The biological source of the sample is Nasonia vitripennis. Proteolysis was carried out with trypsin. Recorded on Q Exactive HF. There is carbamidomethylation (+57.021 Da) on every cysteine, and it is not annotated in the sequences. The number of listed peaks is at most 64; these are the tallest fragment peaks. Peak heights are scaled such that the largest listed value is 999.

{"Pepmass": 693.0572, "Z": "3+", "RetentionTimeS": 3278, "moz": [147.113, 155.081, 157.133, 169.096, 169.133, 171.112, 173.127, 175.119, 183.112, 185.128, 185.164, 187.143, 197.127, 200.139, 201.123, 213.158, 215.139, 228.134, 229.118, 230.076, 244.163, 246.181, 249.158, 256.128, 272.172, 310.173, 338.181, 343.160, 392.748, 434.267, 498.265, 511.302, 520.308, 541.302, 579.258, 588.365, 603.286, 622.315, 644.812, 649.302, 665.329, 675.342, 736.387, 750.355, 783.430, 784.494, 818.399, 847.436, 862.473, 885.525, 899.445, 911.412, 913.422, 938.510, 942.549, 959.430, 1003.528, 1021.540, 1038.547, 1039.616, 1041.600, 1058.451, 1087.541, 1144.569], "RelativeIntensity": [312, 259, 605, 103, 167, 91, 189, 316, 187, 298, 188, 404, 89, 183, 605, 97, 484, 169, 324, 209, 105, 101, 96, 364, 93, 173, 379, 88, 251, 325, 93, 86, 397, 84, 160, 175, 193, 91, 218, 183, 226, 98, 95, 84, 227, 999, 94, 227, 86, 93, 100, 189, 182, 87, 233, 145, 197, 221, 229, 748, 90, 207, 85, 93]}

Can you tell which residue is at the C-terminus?
Lysine, i.e. K.

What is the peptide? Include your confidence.
ALENLKNPGTPGTPVTQLVK
Estimated confidence: 0.99

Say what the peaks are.
784.494 is y7; 1039.616 is y10; 157.133 is a2; 201.123 is internal-VT; 520.308 is y10^2+; 256.128 is internal-PGT; 434.267 is y8-H2O^2+; 147.113 is y1; 185.128 is b2; 155.081 is internal-PG; 392.748 is y7^2+; 942.549 is y9; 1038.547 is b10; 783.430 is b7; 1021.540 is b10-NH3; 173.127 is internal-VT-CO; 185.164 is internal-LV-CO; 183.112 is internal-VT-H2O; 200.139 is internal-NL-CO; 588.365 is y5; 228.134 is internal-NL; 169.133 is internal-PV-CO; 244.163 is y4^2+; 246.181 is y2; 213.158 is internal-LV; 736.387 is b15-H2O^2+; 885.525 is y8; 197.127 is internal-PV; 938.510 is y18-NH3^2+; 862.473 is b8-H2O; 511.302 is y10-H2O^2+; 541.302 is b5

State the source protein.
Nucleosome-remodeling factor subunit NURF301 (A0A7M7TAX7), residues 1677 to 1696 (not unique: other genes encoding it, 4).

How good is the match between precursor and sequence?
The theoretical value, m/z 693.0599, yields a relative error of -3.9 ppm.

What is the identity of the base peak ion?
The peak at m/z 784.494 belongs to y7, i.e. the last 7 residues (PVTQLVK), charge 1+.

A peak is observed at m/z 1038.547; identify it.
At m/z 1038.547 the ion is b10, which denotes the first 10 residues (ALENLKNPGT), charge 1+.